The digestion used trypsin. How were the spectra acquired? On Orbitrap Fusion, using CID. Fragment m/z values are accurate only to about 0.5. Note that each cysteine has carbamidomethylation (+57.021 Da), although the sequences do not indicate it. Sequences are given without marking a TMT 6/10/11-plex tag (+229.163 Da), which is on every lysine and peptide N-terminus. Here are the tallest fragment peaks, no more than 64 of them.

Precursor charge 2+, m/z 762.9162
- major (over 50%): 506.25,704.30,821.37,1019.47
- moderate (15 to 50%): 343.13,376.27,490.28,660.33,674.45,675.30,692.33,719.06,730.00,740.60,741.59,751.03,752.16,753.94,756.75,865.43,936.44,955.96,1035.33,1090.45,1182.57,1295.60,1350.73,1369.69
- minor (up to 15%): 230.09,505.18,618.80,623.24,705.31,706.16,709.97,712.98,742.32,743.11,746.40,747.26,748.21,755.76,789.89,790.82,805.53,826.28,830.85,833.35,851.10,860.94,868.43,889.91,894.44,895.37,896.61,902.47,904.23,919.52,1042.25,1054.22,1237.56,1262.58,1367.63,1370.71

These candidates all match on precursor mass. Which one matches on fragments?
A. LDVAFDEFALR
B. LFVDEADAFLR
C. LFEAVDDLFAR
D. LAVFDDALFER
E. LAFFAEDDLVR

Chosen: B (LFVDEADAFLR). b and y ion matches: 6 for A, 15 for B, 9 for C, 6 for D and 4 for E.

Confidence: secure, 99%
Assignments: 1019.47 b7, 506.25 y4, 704.30 b4, 821.37 y7, 753.94 p-H2O²⁺, 1182.57 y10, 936.44 y8, 675.30 y6-NH3, 1035.33 y9, 1350.73 b10, 343.13 b1, 490.28 b2, 1090.45 b8, 692.33 y6, 1237.56 b9, 705.31 b4 iso1, 833.35 b5